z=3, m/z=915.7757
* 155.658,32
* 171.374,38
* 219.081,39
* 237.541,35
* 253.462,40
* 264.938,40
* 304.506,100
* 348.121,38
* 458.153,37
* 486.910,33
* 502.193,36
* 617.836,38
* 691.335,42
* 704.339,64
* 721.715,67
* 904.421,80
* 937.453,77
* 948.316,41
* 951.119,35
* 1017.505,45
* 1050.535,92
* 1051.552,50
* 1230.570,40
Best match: IPSNPLEADILAM(+15.99)AEM(+15.99)IAEAEELDK
Posterior probability: 60%
Neutral mass: 2744.305 Da
Peaks accounted for: 704.339 y6; 904.421 y8; 1017.505 y9; 937.453 b9; 1050.535 b10; 348.121 M(+15.99)AE internal

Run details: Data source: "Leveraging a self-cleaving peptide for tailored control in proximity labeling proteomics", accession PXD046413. The sample derives from Homo sapiens. The sample: material: cells; extract: streptavidin pull-down of biotinylated proteins. Proteolysis: trypsin. Run on Q Exactive HF. Fragments with a clear isotope pattern were recalculated as singly charged ions.